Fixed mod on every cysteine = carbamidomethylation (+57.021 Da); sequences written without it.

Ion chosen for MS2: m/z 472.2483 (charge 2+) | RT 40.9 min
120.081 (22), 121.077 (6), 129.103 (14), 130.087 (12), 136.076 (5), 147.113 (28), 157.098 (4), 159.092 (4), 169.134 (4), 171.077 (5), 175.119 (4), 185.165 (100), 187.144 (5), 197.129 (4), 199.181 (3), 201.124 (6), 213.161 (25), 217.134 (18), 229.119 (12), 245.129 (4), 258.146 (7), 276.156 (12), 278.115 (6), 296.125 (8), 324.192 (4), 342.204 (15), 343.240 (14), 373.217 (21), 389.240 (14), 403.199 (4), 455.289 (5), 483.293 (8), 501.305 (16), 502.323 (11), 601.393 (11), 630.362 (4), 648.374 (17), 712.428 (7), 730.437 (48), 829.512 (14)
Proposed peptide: (pyro)-QSPFGTPVK, 0.99
Calculated monoisotopic mass: 942.4811 Da
Precursor error: +1.0 ppm
Backbone bonds with an ion: 5 of 8
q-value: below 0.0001
Neutral mass: 942.482 Da
Residues the ladder does not order: Q1-S2, G5-T6, P7-V8
Fragment matches: {"120.08": "imm. F", "129.10": "y(1)-H2O", "130.09": "y(1)-NH3", "147.11": "y(1)", "171.08": "a(2)", "278.12": "b(3)-H2O", "296.13": "b(3)", "343.24": "y(3)", "373.22": "y(7)++", "403.20": "int PFGT", "483.29": "y(5)-H2O", "501.31": "y(5)", "630.36": "y(6)-H2O", "648.37": "y(6)"}
Looks chimeric with: LVEVLLEK, 2+, precursor 471.80. Ions: b(2) 213.16, y(2) 276.16, b(3) 342.20, y(3) 389.24, y(4) 502.32, y(5) 601.39, y(6) 730.44

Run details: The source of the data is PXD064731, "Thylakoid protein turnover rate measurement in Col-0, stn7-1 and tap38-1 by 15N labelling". This sample is of Arabidopsis thaliana origin. The study asks how state transitions affect thylakoid protein turnover in Arabidopsis. In vivo 15N labelling was used to measure turnover rates in wild type Col-0 and in stn7-1 and tap38-1 knockout mutants, which are locked in State I and State II respectively. Only two wild-type runs, at labelling time points T0 and T1, are present here. Sample conditions: strain: Col-0; genotype: wild type; treatment: 15N metabolic labelling. Peptides were produced with trypsin as the protease. Spectra were recorded on Orbitrap Exploris 240 using HCD fragmentation.